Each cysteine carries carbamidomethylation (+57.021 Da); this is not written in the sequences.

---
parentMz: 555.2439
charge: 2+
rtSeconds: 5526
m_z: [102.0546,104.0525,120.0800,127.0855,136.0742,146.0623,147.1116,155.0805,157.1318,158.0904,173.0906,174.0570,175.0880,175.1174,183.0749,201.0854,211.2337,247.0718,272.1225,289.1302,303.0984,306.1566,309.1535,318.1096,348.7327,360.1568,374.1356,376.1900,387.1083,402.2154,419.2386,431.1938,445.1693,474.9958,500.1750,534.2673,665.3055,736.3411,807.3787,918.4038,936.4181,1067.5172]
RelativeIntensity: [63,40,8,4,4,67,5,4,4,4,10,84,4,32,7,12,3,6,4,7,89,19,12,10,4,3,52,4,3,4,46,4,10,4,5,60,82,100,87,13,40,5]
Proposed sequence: [Acetyl]-MEAAMDLMR
Confidence: 0.99
Calculated monoisotopic mass: 1108.4715 Da; Cleavages seen: 8 of 8; Species: Marchantia polymorpha; Observed mass: 1108.473 Da; Order not fixed by the main ion series: none
Fragment annotation: 102.0546 is imm E | 104.0525 is imm M | 146.0623 is a1 | 158.0904 is y1-NH3 | 173.0906 is EA-CO internal | 174.0570 is b1 | 175.1174 is y1 | 183.0749 is EA-H2O internal | 201.0854 is EA internal | 247.0718 is MD internal | 272.1225 is EAA internal | 289.1302 is y2-NH3 | 303.0984 is b2 | 306.1566 is y2 | 318.1096 is AMD internal | 360.1568 is MDL internal | 374.1356 is b3 | 402.2154 is y3-NH3 | 419.2386 is y3 | 431.1938 is AMDL internal | 445.1693 is b4 | 534.2673 is y4 | 665.3055 is y5 | 736.3411 is y6 | 807.3787 is y7 | 918.4038 is y8-H2O | 936.4181 is y8

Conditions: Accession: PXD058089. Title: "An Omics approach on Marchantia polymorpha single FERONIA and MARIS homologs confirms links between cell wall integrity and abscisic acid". Species of origin: Marchantia polymorpha. Digested with trypsin. Precursors were fragmented using HCD; instrument: Q Exactive Plus.